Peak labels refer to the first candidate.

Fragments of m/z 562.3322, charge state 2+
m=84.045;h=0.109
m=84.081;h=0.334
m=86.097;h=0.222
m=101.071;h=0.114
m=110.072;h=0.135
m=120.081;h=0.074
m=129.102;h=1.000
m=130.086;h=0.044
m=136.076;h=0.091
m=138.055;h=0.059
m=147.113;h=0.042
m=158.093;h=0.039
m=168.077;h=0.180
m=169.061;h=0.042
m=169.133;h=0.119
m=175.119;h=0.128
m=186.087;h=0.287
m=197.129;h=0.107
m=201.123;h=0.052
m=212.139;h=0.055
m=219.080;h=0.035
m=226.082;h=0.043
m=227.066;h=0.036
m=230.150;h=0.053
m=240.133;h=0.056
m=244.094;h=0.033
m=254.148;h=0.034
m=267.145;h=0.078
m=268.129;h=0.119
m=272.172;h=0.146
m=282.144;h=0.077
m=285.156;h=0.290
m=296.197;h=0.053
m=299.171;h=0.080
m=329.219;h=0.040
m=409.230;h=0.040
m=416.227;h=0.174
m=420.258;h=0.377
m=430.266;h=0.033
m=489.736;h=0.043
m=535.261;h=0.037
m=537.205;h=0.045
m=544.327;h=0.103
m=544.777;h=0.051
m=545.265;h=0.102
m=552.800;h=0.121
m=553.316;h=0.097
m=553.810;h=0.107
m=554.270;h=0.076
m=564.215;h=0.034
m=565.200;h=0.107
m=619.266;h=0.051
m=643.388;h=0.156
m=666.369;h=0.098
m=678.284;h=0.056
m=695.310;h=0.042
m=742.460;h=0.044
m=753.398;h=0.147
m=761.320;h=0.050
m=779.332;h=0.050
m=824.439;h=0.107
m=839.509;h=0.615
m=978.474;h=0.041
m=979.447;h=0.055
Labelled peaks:
ion	m/z
y1 +R	175.119
y4 +PGS	416.227
y6 +VK	643.388
y7 +V	742.460
y8 +P	839.509
y8++	420.258
b2 +QG	186.087
b3 +V	285.156
b2-H2O	168.077
b2-NH3	169.061
b3-H2O	267.145
b3-NH3	268.129
a1	101.071
a2	158.093
internal-GVP	254.148
internal-VPV	296.197
imm Q-NH3	84.045
imm K-NH3	84.081
Best hit: QGVPVVKPGSR
Confidence in the match: confident, 99%
Could also be: none
Modified residues: none
Calculated mass: 1122.6509 Da
Precursor mass error: -1.0 ppm
Share of listed intensity explained: 42%
Measured neutral mass: 1122.650 Da
Residues whose order the peaks leave open: Q1-G2, V6-K7, P8-S10

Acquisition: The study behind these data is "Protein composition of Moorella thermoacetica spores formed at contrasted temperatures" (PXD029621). Origin (species): Moorella thermoacetica ATCC 39073. Sample details: strain: ATCC 39073; material: spores; treatment: sporulation at 55 °C; medium: meat liver agar; extract: total spore protein extract. The sample was digested using trypsin. MS2 spectra: HCD, acquired on Exactive Plus.